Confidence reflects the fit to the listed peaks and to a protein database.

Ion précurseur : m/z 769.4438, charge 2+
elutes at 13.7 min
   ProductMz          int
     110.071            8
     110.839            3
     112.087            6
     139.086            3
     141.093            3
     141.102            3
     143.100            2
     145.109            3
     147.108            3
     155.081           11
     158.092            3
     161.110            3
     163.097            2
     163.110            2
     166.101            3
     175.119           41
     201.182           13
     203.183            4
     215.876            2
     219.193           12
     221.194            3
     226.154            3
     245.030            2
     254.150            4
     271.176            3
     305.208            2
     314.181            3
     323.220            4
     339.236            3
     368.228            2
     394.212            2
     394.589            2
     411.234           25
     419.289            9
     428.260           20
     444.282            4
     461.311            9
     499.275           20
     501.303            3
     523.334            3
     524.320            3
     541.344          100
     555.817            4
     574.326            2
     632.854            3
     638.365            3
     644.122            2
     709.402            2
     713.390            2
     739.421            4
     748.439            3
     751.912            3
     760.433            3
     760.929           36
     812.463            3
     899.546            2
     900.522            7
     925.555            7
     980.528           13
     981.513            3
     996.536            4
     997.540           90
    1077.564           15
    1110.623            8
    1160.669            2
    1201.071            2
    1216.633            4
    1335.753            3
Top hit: (itraq8)-RGHAVGDIPGVR
Probability: 99%
Runners-up: nothing close
Mods: an iTRAQ 8-plex tag on the N-terminus | Mass error: -4.0 ppm | Share of listed intensity explained: 72% | Cleavages seen: 7 of 11 | Residues the ladder does not order: G2-A4, G6-D7, P9-G10
Interpreted peaks:
mz,ion
541.344,y5
997.540,b7
175.119,y1
760.929,parent-NH3^2+
411.234,y4-NH3
499.275,b7^2+
428.260,y4
1077.564,y11
155.081,int PG
461.311,b1
1110.623,b8
110.071,immonium H
112.087,immonium R-NH3
555.817,b8^2+
254.150,int PGV
158.092,y1-NH3
632.854,b10^2+
760.433,parent-H2O^2+
501.303,b2-NH3
638.365,b3-NH3
314.181,y3-NH3
524.320,y5-NH3
812.463,y8
709.402,b4-NH3
713.390,y7

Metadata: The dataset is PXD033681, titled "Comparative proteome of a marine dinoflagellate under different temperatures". The sample was taken from Prorocentrum donghaiense. Experimental condition: material: cells; medium: K medium in filtered seawater (30 psu); itraq mix: 19, 22, 25 and 28 °C, two biological replicates each. For digestion, trypsin was used. Mass spectrometer: Q Exactive. Fragmentation method: HCD.